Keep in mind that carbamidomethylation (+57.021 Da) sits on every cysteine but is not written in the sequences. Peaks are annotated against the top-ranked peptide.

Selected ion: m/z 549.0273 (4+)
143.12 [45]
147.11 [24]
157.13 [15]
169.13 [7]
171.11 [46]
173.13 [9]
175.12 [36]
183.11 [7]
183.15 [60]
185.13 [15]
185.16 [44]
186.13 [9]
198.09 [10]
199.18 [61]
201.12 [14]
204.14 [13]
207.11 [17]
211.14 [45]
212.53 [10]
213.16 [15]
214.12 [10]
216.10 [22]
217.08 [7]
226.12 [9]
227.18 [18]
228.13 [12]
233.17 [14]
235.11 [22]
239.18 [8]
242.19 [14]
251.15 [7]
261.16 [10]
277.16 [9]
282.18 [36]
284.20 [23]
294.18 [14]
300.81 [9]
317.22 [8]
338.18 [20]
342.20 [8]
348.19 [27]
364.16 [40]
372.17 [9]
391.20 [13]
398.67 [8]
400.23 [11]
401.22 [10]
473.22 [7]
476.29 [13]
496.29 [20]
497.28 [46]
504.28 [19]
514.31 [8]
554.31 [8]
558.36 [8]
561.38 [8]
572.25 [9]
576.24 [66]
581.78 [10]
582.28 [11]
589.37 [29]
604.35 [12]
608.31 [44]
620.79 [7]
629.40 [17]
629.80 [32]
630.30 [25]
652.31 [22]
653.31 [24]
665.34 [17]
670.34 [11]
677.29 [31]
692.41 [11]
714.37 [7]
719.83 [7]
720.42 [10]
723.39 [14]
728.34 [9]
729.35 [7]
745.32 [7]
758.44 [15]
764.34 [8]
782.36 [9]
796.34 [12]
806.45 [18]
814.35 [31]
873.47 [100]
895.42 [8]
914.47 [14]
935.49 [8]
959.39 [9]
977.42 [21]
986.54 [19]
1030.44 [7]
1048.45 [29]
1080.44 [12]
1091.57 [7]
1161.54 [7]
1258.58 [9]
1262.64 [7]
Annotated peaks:
y1	147.11
y2	204.14
y3	364.16
y5	576.24
y6	677.29
y7	814.35
y8	977.42
y9	1048.45
y10	1161.54
y11	1258.58
y11^2	629.80
b2	242.19
b4	476.29
b5	589.37
b6	720.42
b8	935.49
y2-H2O	186.13
y7-H2O	796.34
y7-H2O^2	398.67
y8-H2O	959.39
y9-H2O	1030.44
y11-H2O^2	620.79
y13-H2O^2	728.34
a5	561.38
int. PLA	282.18
int. AYL	348.19
int. AYH	372.17
int. AYHT	473.22
Putative peptide: LKAYLMSQPLAYHTPDCGK (firm, 99%)
Formula: C98H153N25O28S2; Calculated mass: 2192.0758 Da; Precursor error: +1.9 ppm; Explained intensity: 29%; Cleavages seen: 14 of 18; Precursor neutral mass: 2192.080 Da; Residues the ladder does not order: L1-K2, A3-Y4, S7-Q8, P15-D16

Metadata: Source organism: Rattus norvegicus. Sample conditions: strain: Sprague-Dawley; material: liver; treatment: none (standard diet alone); dose: 0 mg/kg body weight; medium: standard diet; time: 12 weeks. Protease: trypsin. For these measurements the instrument was Q Exactive and fragmentation was done by HCD.